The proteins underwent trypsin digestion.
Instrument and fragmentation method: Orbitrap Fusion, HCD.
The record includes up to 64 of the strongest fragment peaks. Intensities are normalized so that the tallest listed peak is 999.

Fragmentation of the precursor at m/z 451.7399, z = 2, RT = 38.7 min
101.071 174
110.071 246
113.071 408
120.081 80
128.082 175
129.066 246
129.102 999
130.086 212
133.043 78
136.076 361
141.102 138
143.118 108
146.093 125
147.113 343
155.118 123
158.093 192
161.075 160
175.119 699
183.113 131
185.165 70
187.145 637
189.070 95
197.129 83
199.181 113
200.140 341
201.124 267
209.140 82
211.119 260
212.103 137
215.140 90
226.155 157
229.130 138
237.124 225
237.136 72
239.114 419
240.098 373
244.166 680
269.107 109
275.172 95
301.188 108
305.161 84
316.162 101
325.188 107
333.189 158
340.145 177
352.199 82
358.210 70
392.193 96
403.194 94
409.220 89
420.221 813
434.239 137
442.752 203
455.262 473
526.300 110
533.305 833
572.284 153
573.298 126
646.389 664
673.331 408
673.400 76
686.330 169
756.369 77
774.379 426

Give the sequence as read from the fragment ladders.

The precursor at m/z 451.7399, charge 2+, has a neutral mass of 901.465 Da.

From a start of water plus a proton (19.018), the y ions read from the C-terminal end:
y1 175.119: +156.101 = R
y3 409.220: +234.101 = a gap that could be A + Y, or F + S, or H + P
y4 572.284: +163.064 = Y
y5 673.331: +101.047 = T
y6 774.379: +101.048 = T
Intact peptide (MH+) less the final y ion: 128.09 = K

Together the steps give KTTY{234.101}R, with each open stretch written as its mass.

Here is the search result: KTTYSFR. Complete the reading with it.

234.101 Da is SF, whose residues add up to 234.100.
The whole peptide comes to 901.466 Da, against 901.465 measured.

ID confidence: 99%
Labelled peaks:
mz,ion
120.081,imm F
136.076,imm Y
158.093,y1-NH3
175.119,y1
305.161,y2-NH3
392.193,y3-NH3
409.220,y3
572.284,y4
673.331,y5
756.369,y6-H2O
774.379,y6
Another precursor seems to contribute: QQILSSAR (2+), giving y3 333.189, y4 420.221, y5 533.305, y6 646.389